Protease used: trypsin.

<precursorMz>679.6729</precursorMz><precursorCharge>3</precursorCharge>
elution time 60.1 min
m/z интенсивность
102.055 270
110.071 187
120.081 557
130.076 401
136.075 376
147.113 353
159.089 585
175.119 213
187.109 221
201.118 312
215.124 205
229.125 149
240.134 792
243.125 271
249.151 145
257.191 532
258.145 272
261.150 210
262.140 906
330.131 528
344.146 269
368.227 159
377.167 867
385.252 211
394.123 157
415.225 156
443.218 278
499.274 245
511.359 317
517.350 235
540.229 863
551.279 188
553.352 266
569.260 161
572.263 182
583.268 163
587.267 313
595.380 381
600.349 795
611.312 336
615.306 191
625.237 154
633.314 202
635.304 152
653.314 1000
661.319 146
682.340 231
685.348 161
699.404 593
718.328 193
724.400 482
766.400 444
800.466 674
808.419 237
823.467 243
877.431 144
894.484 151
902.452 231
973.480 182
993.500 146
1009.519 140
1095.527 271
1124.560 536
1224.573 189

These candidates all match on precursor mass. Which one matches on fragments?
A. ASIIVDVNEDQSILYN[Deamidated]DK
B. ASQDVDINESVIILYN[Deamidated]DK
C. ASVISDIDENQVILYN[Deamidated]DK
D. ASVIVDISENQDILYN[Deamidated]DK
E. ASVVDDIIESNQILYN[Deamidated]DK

(E)
Looking at matched b and y ions, we get 7 for A, 6 for B, 7 for C, 7 for D and 10 for E.

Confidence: 99%
Assignments:
- 102.055: imm E
- 136.075: imm Y
- 147.113: y1
- 240.134: b3-H2O
- 258.145: b3
- 262.140: y2
- 330.131: int(VDD)
- 344.146: int(DDI)
- 377.167: y3
- 394.123: int(YN[Deamidated]D)
- 540.229: y4
- 569.260: b6-H2O
- 587.267: b6
- 635.304: y5-H2O
- 653.314: y5
- 682.340: b7-H2O
- 766.400: y6
- 877.431: y7-NH3
- 1095.527: y9
- 1224.573: y10